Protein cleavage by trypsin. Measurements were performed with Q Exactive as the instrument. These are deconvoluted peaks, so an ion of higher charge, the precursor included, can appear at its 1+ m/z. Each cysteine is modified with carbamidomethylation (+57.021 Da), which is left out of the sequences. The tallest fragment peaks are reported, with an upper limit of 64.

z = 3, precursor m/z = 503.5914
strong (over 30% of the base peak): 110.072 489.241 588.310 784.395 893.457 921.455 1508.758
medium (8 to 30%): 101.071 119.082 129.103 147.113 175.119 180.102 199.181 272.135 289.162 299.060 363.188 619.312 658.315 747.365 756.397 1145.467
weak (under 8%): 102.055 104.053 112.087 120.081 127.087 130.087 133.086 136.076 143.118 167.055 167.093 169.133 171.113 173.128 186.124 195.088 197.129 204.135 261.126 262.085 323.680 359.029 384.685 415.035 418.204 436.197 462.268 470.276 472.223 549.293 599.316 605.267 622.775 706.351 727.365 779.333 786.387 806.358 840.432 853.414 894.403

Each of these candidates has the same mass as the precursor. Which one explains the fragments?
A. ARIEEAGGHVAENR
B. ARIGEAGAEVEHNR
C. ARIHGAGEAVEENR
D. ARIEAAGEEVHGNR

Answer A: ARIEEAGGHVAENR. Counting the matched b and y ions gives 10 for A, 2 for B, 3 for C and 3 for D.

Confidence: near certain, 99%
Identified fragments:
1508.758 precursor
110.072 imm. H
784.395 b8
489.241 y4
588.310 y5
893.457 a9
921.455 b9
289.162 y2
175.119 y1
756.397 a8
272.135 y2-NH3
363.188 y6^2
418.204 y3
143.118 int(VA-CO)
102.055 imm. E
599.316 b5
167.093 int(GH-CO)
195.088 int(GH)
171.113 int(VA)
470.276 b4
112.087 imm. R-NH3